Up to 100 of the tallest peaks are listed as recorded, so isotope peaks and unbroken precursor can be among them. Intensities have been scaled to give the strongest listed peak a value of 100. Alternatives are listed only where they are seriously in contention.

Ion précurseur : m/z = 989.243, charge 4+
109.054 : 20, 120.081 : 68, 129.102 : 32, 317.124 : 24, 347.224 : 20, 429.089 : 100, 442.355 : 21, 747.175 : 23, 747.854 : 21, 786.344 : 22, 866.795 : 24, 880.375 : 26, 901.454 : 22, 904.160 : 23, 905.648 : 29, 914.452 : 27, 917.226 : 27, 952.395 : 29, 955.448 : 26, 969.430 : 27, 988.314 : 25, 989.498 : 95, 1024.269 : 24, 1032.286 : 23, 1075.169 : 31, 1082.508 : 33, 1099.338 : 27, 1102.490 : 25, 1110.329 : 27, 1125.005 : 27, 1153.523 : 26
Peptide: ALGDTGHESTIATFGAIALNWLEQEGANQM[Oxidation]VEHVLSK
Confidence: 60%
Could also be: other (40%)
Annotated peaks: 347.224 y3, 914.452 y16++, 969.430 b10, 1082.508 b11, 129.102 y1-H2O, 120.081 F immonium

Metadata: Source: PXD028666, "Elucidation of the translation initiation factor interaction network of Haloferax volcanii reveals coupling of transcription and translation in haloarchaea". Species of origin: Haloferax volcanii. Conditions of this sample: material: cytoplasmic extract, nickel affinity eluate; extract: His6-tag co-affinity isolation, tryptic digest. The digestion used trypsin. Instrument used: LTQ Orbitrap Velos. Fragmentation used: HCD.